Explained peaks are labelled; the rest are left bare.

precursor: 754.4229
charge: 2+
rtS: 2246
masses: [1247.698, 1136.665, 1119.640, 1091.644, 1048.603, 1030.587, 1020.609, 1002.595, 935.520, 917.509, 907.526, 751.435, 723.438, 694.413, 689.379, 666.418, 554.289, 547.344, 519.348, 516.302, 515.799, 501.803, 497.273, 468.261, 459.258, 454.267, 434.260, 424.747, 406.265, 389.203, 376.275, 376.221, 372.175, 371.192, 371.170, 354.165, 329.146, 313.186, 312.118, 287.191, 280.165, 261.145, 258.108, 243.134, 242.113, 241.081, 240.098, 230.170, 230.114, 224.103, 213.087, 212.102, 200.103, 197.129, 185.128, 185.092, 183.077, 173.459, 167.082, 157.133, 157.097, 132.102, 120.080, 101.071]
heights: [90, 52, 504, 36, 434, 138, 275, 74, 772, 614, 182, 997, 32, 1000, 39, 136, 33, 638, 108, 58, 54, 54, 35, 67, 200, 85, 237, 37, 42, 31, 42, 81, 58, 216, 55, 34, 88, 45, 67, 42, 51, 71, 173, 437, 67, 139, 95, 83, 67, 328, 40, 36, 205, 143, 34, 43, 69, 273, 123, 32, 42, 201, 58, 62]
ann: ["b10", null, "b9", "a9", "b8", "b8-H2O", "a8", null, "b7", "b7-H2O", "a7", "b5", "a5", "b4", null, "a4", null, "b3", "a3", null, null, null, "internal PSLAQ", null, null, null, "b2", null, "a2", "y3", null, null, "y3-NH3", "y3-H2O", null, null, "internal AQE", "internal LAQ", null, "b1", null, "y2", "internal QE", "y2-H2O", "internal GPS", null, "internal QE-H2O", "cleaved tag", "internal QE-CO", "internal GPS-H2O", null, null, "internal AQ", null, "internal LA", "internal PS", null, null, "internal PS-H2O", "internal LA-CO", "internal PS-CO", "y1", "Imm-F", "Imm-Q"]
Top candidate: [+229.1629]-GFLFGPSLAQEL [0.99]
Modified residues: a TMT 6/10/11-plex tag on the N-terminus
Molecular formula: C69[13C]4H111N14[15N]O19
Monoisotopic mass: 1506.8285 Da
Intensity explained: 83%
Taxon: Homo sapiens
Observed mass: 1506.831 Da

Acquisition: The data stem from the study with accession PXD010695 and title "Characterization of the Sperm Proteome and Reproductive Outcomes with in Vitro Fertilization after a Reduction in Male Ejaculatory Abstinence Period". Sample: Homo sapiens. The sample: material: sperm from semen; clinical group: normal. Cleaved with trypsin. Instrument and fragmentation method: Orbitrap Fusion, HCD.